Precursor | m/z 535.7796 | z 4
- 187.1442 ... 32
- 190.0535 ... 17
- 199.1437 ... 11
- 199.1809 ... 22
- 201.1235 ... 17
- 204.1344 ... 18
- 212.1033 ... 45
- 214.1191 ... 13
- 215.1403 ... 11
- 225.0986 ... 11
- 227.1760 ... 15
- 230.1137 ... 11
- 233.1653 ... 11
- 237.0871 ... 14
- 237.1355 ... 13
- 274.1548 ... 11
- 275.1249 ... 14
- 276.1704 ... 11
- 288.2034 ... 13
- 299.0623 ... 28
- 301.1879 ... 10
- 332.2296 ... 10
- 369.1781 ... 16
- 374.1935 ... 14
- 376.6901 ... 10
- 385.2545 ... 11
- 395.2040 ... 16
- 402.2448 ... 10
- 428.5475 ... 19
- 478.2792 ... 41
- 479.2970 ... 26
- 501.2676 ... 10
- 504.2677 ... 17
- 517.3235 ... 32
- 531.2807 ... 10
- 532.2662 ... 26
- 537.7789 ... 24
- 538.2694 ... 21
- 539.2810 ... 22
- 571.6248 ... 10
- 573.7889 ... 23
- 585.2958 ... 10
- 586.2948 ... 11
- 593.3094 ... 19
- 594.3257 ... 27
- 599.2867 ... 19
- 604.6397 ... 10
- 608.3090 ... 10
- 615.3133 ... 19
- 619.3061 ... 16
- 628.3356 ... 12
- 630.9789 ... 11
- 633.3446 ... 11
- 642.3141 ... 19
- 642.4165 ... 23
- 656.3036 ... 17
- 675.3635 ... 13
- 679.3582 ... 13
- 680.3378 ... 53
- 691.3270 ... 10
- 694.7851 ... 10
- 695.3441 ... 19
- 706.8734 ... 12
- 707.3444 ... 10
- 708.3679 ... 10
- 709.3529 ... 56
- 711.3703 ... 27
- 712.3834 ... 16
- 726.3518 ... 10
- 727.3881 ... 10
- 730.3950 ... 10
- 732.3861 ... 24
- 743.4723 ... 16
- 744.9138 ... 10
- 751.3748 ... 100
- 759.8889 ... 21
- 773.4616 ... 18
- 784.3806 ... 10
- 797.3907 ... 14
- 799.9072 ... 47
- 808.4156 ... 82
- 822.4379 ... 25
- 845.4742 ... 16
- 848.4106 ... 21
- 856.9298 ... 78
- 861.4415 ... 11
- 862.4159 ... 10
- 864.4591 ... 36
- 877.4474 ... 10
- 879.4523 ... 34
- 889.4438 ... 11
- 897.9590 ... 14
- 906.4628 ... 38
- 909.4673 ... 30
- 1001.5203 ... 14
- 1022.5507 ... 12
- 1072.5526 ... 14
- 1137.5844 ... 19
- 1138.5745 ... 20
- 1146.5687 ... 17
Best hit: GTAVVNGEFKDLSLDDFKGK
Confidence: high, 99%
Molecular formula: C95H150N24O32
Calculated monoisotopic mass: 2139.0848 Da
Precursor error: +2.1 ppm
Matched intensity: 26%
Bonds covered: 15 of 19
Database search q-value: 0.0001
Organism: Homo sapiens
Observed mass: 2139.089 Da
Marked peaks:
204.1344	y2
212.1033	b3-H2O
230.1137	b3
332.2296	y3
479.2970	y4
531.2807	parent-H2O++++
571.6248	y15+++
594.3257	y5
604.6397	y16+++
633.3446	y11++
706.8734	y12++
709.3529	y6
799.9072	y14++
822.4379	y7
848.4106	y15-NH3++
856.9298	y15++
906.4628	y16++
909.4673	y8
1022.5507	y9
1137.5844	y10

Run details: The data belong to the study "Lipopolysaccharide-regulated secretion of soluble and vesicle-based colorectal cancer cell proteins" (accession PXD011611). The specimen is from Homo sapiens. Six colorectal cancer cell lines were exposed to lipopolysaccharide or left untreated to mimic perioperative bacterial product exposure. Their secretomes were split into soluble and extracellular vesicle fractions and profiled by label-free proteomics. Sample conditions: health: colorectal cancer. The digesting enzyme was trypsin. The instrument was Q Exactive, and the fragmentation method was HCD.